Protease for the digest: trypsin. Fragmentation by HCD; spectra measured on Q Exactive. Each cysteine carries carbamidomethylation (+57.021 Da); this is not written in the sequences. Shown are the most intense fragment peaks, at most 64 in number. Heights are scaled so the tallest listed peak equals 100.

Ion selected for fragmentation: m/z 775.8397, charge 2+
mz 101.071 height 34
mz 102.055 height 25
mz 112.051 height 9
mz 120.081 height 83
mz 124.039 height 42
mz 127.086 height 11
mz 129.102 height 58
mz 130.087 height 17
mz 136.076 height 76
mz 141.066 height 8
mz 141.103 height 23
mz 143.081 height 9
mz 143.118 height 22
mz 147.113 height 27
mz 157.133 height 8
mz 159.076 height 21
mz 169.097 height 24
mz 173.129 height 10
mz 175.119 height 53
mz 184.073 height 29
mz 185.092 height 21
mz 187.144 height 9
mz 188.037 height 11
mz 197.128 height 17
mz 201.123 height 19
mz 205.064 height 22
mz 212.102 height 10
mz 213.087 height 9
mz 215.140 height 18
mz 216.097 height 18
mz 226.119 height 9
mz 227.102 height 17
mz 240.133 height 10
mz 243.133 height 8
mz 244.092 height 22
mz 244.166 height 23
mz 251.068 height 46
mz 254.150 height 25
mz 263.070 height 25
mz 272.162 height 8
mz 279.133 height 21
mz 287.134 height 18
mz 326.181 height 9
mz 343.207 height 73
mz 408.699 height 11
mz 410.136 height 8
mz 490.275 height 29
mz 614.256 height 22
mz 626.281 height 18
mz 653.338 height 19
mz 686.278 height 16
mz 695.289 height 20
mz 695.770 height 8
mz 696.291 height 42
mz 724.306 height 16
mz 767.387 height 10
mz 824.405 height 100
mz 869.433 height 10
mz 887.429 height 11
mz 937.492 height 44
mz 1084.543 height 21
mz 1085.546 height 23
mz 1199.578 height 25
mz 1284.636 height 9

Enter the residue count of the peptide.
Number of residues: 13.

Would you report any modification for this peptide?
Yes. Reportable: oxidation on M2 and oxidation on M3.

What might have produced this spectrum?
GM(+15.99)M(+15.99)DFLGNYFPAR
Est. probability: 99%

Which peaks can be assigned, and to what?
| m/z | ion |
|---|---|
| 120.081 | imm(F) |
| 136.076 | imm(Y) |
| 141.066 | b2-CH4SO |
| 175.119 | y1 |
| 205.064 | b2 |
| 326.181 | y3-NH3 |
| 343.207 | y3 |
| 410.136 | internal M(+15.99)DF |
| 490.275 | y4 |
| 653.338 | y5 |
| 767.387 | y6 |
| 824.405 | y7 |
| 937.492 | y8 |
| 1084.543 | y9 |
| 1085.546 | y9 iso1 |
| 1199.578 | y10 |

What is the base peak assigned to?
Ion: y7. m/z: 824.405. Corresponds to the last 7 residues (GNYFPAR), charge 1+.

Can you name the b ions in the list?
b2.